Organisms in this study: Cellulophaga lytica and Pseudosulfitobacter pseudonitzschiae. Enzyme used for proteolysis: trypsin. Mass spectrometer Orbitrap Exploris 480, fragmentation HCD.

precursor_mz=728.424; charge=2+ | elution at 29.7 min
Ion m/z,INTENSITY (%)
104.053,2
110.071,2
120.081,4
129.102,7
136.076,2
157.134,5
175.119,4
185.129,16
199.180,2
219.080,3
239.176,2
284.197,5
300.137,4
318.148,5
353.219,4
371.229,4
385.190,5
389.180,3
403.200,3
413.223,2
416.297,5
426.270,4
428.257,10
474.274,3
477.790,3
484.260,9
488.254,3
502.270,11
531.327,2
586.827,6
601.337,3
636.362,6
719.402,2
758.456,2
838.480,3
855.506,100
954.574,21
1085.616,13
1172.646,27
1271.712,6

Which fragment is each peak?
y1 (175.119); y3 (416.297); y4 (531.327); y6 (758.456); y7 (855.506); y7++ (428.257); y8 (954.574); y8++ (477.790); y9 (1085.616); y10 (1172.646); y10++ (586.827); y11 (1271.712); y11++ (636.362); b2 (185.129); b3 (284.197); b4 (371.229); b5 (502.270); b6 (601.337); y7-NH3 (838.480); b4-H2O (353.219); b5-H2O (484.260); a2 (157.134); a5 (474.274); internal SM (219.080); internal VSM-H2O (300.137); internal VSM (318.148); imm. M (104.053)

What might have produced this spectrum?
LAVSMVPNIDKIR
Est. probability: 99%